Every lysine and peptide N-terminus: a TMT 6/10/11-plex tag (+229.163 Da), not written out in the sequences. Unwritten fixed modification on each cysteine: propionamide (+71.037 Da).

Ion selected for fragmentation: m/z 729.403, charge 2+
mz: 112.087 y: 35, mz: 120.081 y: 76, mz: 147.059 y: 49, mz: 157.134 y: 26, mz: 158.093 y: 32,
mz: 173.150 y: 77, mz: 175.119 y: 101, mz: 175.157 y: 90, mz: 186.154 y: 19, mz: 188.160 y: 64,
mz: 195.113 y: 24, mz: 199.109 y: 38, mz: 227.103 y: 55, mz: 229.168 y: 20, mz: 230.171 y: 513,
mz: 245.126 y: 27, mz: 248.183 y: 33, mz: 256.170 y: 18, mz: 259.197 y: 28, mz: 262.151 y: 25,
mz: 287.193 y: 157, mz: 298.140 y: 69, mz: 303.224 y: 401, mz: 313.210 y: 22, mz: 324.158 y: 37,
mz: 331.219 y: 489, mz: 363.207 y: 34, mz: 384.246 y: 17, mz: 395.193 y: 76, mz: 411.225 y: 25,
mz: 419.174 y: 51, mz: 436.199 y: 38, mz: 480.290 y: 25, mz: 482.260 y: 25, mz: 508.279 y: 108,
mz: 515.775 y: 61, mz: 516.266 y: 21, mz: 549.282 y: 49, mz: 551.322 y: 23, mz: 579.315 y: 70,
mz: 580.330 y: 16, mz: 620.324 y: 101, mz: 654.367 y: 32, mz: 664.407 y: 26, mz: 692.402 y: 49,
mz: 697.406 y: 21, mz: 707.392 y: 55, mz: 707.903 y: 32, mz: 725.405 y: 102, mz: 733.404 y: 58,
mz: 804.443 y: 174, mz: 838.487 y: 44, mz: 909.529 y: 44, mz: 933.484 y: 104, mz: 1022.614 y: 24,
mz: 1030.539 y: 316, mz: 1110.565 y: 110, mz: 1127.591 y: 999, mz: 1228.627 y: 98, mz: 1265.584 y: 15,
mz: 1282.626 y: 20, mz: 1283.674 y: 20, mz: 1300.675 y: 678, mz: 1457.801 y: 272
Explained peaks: 175.119: y1 +R | 262.151: y2 +S | 436.199: y3 +C | 549.282: y4 +L | 620.324: y5 +A | 733.404: y6 +I | 804.443: y7 +A | 933.484: y8 +E | 1030.539: y9 +P | 515.775: y9^2 | 1127.591: y10 +P | 331.219: b1 +T | 654.367: b4 +PPE | 725.405: b5 +A | 838.487: b6 +I | 909.529: b7 +A | 1022.614: b8 +L | 158.093: y1-17 | 245.126: y2-17 | 419.174: y3-17 | 1110.565: y10-17 | 707.392: b5-18 | 303.224: a1 | 697.406: a5 | 1457.801: prec | 195.113: internal PP | 199.109: internal PE-28 | 227.103: internal PE | 298.140: internal PEA | 324.158: internal PPE | 395.193: internal PPEA | 411.225: internal PEAI | 482.260: internal PEAIA | 508.279: internal PPEAI | 579.315: internal PPEAIA | 112.087: immonium R-17 | 230.171: intact tag
Peptide: TPPEAIALCSR
P(correct): 99%
Modified residues: only the fixed ones | Formula: C60[13C]4H109N16[15N]O19S | Explained intensity: 73% | Bond coverage: 10 of 10 | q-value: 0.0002 | Source protein: Glycogen synthase kinase-3 beta (Gsk3b, Q9WV60) | Position in protein: 309-319 | Taxon: Mus musculus | Neutral mass: 1456.791 Da

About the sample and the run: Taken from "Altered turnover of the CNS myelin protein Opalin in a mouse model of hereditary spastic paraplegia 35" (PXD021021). Sample: Mus musculus. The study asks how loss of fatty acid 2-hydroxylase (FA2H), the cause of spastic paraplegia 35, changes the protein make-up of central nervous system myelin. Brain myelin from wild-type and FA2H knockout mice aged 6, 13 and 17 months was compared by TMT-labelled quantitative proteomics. Experimental condition: material: brain myelin; mixed conditions: wild type and FA2H knockout at 6, 13 and 17 months. Proteolysis: trypsin. MS instrument: LTQ Orbitrap Velos. Multiply charged fragments may be listed at their singly charged m/z, since the data were charge-deconvoluted.